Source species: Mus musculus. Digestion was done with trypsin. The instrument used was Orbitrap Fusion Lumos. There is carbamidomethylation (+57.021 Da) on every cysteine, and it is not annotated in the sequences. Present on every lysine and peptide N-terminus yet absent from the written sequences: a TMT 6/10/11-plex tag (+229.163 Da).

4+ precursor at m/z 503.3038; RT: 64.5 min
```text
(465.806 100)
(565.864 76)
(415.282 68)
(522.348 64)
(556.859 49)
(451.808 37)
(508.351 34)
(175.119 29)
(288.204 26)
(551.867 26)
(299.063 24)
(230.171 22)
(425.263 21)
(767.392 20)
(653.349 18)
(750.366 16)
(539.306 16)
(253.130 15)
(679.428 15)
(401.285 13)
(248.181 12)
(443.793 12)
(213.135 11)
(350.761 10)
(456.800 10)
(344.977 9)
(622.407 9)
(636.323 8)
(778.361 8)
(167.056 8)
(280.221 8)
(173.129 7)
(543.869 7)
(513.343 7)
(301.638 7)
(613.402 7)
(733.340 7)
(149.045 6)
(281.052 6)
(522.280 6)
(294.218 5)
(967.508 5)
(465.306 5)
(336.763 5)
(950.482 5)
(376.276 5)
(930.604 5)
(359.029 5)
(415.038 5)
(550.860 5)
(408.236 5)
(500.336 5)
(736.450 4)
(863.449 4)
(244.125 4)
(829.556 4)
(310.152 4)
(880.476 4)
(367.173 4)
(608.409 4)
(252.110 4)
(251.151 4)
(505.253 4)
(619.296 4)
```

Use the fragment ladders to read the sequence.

Precursor: m/z 503.3038; charge: 4+; neutral mass: 2009.186 Da.

y ladder, read from the C-terminal end, beginning with water plus a proton (19.018):
y1 175.119: +156.101 = R
y2 288.204: +113.085 = L/I
y3 425.263: +137.059 = H
y4 539.306: +114.043 = N
y5 653.349: +114.043 = N
y6 767.392: +114.043 = N
y7 880.476: +113.084 = L/I
y8 967.508: +87.032 = S
Last y -> MH+ (whole peptide): 1042.69 = a gap of unknown composition

From a start of one proton (1.007), the b ions read from the N-terminal end:
b 829.556: +828.549 = a gap of unknown composition
b 930.604: +101.048 = T

b 930.604 plus y 967.508 differs from the neutral mass plus two protons by 113.09 = L/I

Result: [828.549]TLSLNNNHLR, incomplete where a mass is shown. L stands for leucine or isoleucine, which have the same mass.

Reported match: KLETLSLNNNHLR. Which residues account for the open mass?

828.549 Da is (+229.16)-K(+229.16)LE, whose residues add up to 828.547.
The peptide's calculated mass is 2009.179 Da.

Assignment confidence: almost certain
Marked peaks: 465.81: b4++ | 565.86: b6++ | 415.28: b3++ | 522.35: b5++ | 556.86: b6-H2O++ | 175.12: y1+ | 288.20: y2+ | 230.17: intact tag | 425.26: y3+ | 767.39: y6+ | 653.35: y5+ | 750.37: y6-NH3+ | 539.31: y4+ | 679.43: b8++ | 213.14: y3++ | 350.76: b2++ | 456.80: b4-H2O++ | 622.41: b7++ | 636.32: y5-NH3+ | 513.34: b5-H2O++ | 613.40: b7-H2O++ | 522.28: y4-NH3+ | 294.22: b1++ | 967.51: y8+ | 950.48: y8-NH3+ | 930.60: b4+ | 408.24: y3-NH3+ | 736.45: b9++ | 863.45: y7-NH3+ | 829.56: b3+ | 880.48: y7+ | 252.11: internal NH | 251.15: internal HL